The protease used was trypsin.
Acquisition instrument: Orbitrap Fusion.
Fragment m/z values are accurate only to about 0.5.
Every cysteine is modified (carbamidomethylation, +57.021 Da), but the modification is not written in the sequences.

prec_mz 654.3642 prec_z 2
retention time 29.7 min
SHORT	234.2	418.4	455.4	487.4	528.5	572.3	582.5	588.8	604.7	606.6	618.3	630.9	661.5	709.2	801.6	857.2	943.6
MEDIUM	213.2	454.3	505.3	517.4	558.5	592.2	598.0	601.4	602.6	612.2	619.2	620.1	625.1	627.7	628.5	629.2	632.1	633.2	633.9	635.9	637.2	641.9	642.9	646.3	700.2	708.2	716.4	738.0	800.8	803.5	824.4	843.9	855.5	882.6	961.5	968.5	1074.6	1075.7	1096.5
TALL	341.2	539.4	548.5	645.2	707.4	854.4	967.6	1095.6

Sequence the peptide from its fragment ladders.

The neutral mass of the precursor (m/z 654.3642, 2+) is 1306.714 Da.

y series (read from the C-terminus; start 19.018, water plus a proton):
y2 234.2: +215.2 = perhaps K/Q + S, or N + T (order unknown)
y4 418.4: +184.2 = perhaps A + L/I, or P + S (order unknown)
y5 505.3: +86.9 = S
y6 592.2: +86.9 = S
y7 707.4: +115.2 = D
y8 854.4: +147.0 = F
y9 967.6: +113.2 = L/I
y10 1095.6: +128.0 = K/Q
Between the last y ion and the whole peptide (MH+): 212.1 = perhaps D + P, or L/I + V (order unknown)

b ladder, read from the N-terminal end, beginning with a proton (1.007):
b2 213.2: +212.2 = perhaps D + P, or L/I + V (order unknown)
b3 341.2: +128.0 = K/Q
b4 454.3: +113.1 = L/I
b5 601.4: +147.1 = F
b6 716.4: +115.0 = D
b7 803.5: +87.1 = S
b9 961.5: +158.0 = perhaps A + S, or G + T (order unknown)
b10 1074.6: +113.1 = L/I
From the last b ion to the whole peptide (MH+, less water): 215.1 = perhaps K/Q + S, or N + T (order unknown)

Across the two ladders, b 961.5 to the complement of y 418.4: 71.2 = A

These steps get as far as (212.2 Da)(K/Q)LFDSSAL(215.2 Da), leaving the gaps open. Leu and Ile weigh the same, so both are written L.

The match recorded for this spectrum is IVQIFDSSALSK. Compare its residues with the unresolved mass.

The gap of 212.2 is IV, calculated 212.152.
The gap of 215.2 is SK, calculated 215.127.
Total: 1306.713 Da calculated, 1306.714 Da from the precursor.

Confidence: very strong, 99%
What each peak is:
213.2	b2
234.2	y2
341.2	b3
418.4	y4
454.3	b4
455.4	b4 13C
505.3	y5
548.5	y10++
592.2	y6
598.0	y11++
601.4	b5
645.2	p-H2O++
707.4	y7
708.2	y7 13C
716.4	b6
803.5	b7
854.4	y8
855.5	y8 13C
943.6	b9-H2O
961.5	b9
967.6	y9
968.5	y9 13C
1074.6	b10
1075.7	b10 13C
1095.6	y10
1096.5	y10 13C